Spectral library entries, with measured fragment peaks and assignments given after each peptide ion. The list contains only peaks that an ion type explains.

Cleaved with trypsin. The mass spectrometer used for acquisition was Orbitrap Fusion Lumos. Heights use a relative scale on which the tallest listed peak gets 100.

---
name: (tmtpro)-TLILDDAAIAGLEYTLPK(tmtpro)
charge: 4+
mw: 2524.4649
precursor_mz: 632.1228
ms2:
  242.15: 5  # internal-IAG
  274.69: 27  # y2(2+)
  344.14: 13  # internal-LDD
  406.26: 8  # b1
  451.32: 19  # y1
  519.34: 34  # b2
  548.37: 100  # y2
  604.44: 4  # a3
  661.45: 5  # y3
  745.50: 6  # b4
  860.53: 3  # b5
  975.56: 10  # b6
  1046.60: 4  # b7
  1117.64: 13  # b8
Confidence in the match: 99%